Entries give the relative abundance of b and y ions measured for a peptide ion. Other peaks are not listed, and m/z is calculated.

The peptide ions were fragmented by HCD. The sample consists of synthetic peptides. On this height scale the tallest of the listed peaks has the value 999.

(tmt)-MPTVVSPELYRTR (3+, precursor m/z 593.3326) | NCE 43
175.119 : 460 [y1],
216.638 : 20 [y3++],
276.167 : 150 [y2],
354.711 : 90 [y5++],
361.211 : 999 [b1],
458.263 : 160 [b2],
467.759 : 90 [y7++],
511.275 : 60 [y8++],
559.311 : 929 [b3],
595.331 : 40 [y4],
658.380 : 519 [b4],
708.415 : 80 [y5],
709.394 : 60 [y12++],
757.448 : 90 [b5],
802.439 : 40 [b12++],
837.458 : 20 [y6],
844.480 : 50 [b6],
934.510 : 140 [y7],
1021.543 : 80 [y8],
1120.611 : 50 [y9]

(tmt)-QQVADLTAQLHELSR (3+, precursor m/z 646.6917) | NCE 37
175.119 : 140 [y1],
262.151 : 70 [y2],
321.172 : 220 [y5++],
358.229 : 110 [b1],
375.235 : 150 [y3],
377.714 : 40 [y6++],
441.743 : 20 [y7++],
477.262 : 60 [y8++],
486.287 : 390 [b2],
504.278 : 280 [y4],
527.786 : 40 [y9++],
584.328 : 30 [y10++],
585.356 : 300 [b3],
641.337 : 579 [y5],
656.393 : 220 [b4],
717.899 : 10 [b11++],
754.421 : 350 [y6],
771.420 : 999 [b5],
782.420 : 30 [b12++],
882.479 : 250 [y7],
884.504 : 240 [b6],
953.516 : 290 [y8],
985.552 : 120 [b7],
1054.564 : 200 [y9],
1056.589 : 100 [b8],
1167.648 : 30 [y10],
1184.647 : 70 [b9],
1282.675 : 40 [y11],
1297.731 : 20 [b10],
1353.712 : 30 [y12]

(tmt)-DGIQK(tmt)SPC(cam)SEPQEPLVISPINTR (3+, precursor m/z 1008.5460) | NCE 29
175.119 : 50 [y1],
276.167 : 20 [y2],
345.197 : 170 [b1],
390.210 : 30 [y3],
402.219 : 40 [b2],
500.813 : 120 [b5++],
515.303 : 80 [b3],
544.329 : 160 [b6++],
555.338 : 30 [y10++],
600.346 : 160 [y5],
619.859 : 30 [y11++],
643.361 : 70 [b4],
672.871 : 100 [b8++],
687.378 : 320 [y6],
716.387 : 130 [b9++],
732.414 : 80 [y13++],
780.908 : 939 [b10++],
800.462 : 310 [y7],
829.435 : 100 [b11++],
893.464 : 310 [b12++],
899.531 : 200 [y8],
957.985 : 649 [b13++],
1006.512 : 60 [b14++],
1012.615 : 80 [y9],
1063.054 : 120 [b15++],
1087.651 : 120 [b6],
1109.668 : 999 [y10],
1112.588 : 150 [b16++],
1169.130 : 50 [b17++],
1191.138 : 50 [y19++],
1212.646 : 20 [b18++],
1238.710 : 170 [y11],
1255.168 : 40 [y20++],
1340.220 : 80 [y22++],
1344.735 : 30 [b8],
1366.769 : 50 [y12],
1425.260 : 50 [b22++],
1431.767 : 40 [b9],
1463.822 : 569 [y13],
1560.809 : 220 [b10],
1592.864 : 40 [y14],
1679.896 : 50 [y15],
1785.921 : 20 [b12],
1914.963 : 40 [b13],
1936.980 : 60 [y17]

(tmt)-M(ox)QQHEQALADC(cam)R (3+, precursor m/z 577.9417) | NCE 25
335.150 : 999 [y2],
385.694 : 230 [b4++],
450.216 : 384 [b5++],
514.245 : 384 [b6++],
521.214 : 154 [y4],
549.764 : 384 [b7++],
550.251 : 230 [y9++],
606.306 : 154 [b8++],
633.323 : 77 [b3],
634.298 : 230 [y5],
641.824 : 77 [b9++],
699.338 : 999 [b10++],
705.335 : 230 [y6],
770.382 : 77 [b4],
833.393 : 307 [y7],
962.436 : 154 [y8]

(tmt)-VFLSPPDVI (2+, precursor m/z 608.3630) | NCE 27
132.102 : 30 [y1],
231.170 : 80 [y2],
329.239 : 20 [b1],
443.250 : 30 [y4],
476.307 : 30 [b2],
540.303 : 350 [y5],
589.391 : 180 [b3],
627.335 : 30 [y6],
676.423 : 999 [b4],
985.556 : 490 [b7],
1084.624 : 70 [b8]

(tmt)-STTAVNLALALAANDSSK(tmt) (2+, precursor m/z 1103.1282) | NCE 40
317.202 : 270 [b1],
376.276 : 320 [y1],
418.250 : 240 [b2],
463.308 : 220 [y2],
519.298 : 579 [b3],
550.340 : 729 [y3],
590.335 : 999 [b4],
665.367 : 180 [y4],
689.403 : 629 [b5],
779.410 : 240 [y5],
803.446 : 949 [b6],
850.447 : 300 [y6],
916.530 : 569 [b7],
921.484 : 370 [y7],
987.567 : 609 [b8],
1034.568 : 230 [y8],
1100.651 : 300 [b9],
1105.605 : 280 [y9],
1171.688 : 230 [b10],
1218.689 : 150 [y10],
1284.772 : 70 [b11],
1289.726 : 200 [y11],
1355.810 : 30 [b12],
1402.810 : 60 [y12],
1516.853 : 110 [y13],
1615.922 : 30 [y14],
1686.959 : 20 [y15]

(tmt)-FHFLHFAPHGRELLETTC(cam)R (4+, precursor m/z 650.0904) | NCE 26
175.119 : 240 [y1],
257.652 : 90 [b2++],
331.187 : 220 [b3++],
335.150 : 20 [y2],
377.239 : 130 [b1],
387.729 : 80 [b4++],
436.197 : 20 [y3],
456.258 : 400 [b5++],
490.249 : 40 [y12+++],
514.298 : 669 [b2],
529.792 : 140 [b6++],
537.245 : 140 [y4],
565.311 : 160 [b7++],
569.302 : 20 [b12+++],
589.303 : 20 [y9++],
608.637 : 180 [y15+++],
617.814 : 80 [y10++],
644.691 : 60 [b14+++],
661.366 : 569 [b3],
666.288 : 60 [y5],
686.344 : 90 [y11++],
687.706 : 30 [b15+++],
734.870 : 979 [y12++],
770.388 : 709 [y13++],
774.450 : 739 [b4],
779.372 : 60 [y6],
843.923 : 999 [y14++],
892.456 : 70 [y7],
911.509 : 60 [b5],
912.452 : 390 [y15++],
968.994 : 70 [y16++],
1021.498 : 60 [y8]

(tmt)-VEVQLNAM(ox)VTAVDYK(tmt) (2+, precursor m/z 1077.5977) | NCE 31
329.239 : 250 [b1],
376.276 : 330 [y1],
458.281 : 440 [b2],
539.339 : 999 [y2],
557.350 : 390 [b3],
654.366 : 300 [y3],
685.408 : 509 [b4],
753.434 : 150 [y4],
798.492 : 350 [b5],
824.472 : 190 [y5],
912.535 : 230 [b6],
925.519 : 250 [y6],
983.572 : 230 [b7],
1024.588 : 160 [y7],
1130.608 : 50 [b8],
1229.676 : 60 [b9],
1242.660 : 50 [y9],
1356.703 : 60 [y10],
1401.761 : 30 [b11],
1597.846 : 30 [y12]

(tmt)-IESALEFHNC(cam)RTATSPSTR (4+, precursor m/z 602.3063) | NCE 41
175.119 : 310 [y1],
230.629 : 60 [y4++],
276.167 : 40 [y2],
343.254 : 220 [b1],
363.199 : 70 [y3],
460.251 : 280 [y4],
463.221 : 160 [y12+++],
472.297 : 340 [b2],
512.244 : 50 [y13+++],
547.283 : 110 [y5],
559.329 : 629 [b3],
568.777 : 130 [y10++],
625.799 : 519 [y11++],
630.366 : 999 [b4],
648.331 : 90 [y6],
694.328 : 410 [y12++],
719.368 : 120 [y7],
743.450 : 420 [b5],
767.863 : 360 [y13++],
820.416 : 160 [y8],
832.384 : 210 [y14++],
872.493 : 400 [b6],
879.943 : 30 [b13++],
888.926 : 70 [y15++],
1019.561 : 40 [b7]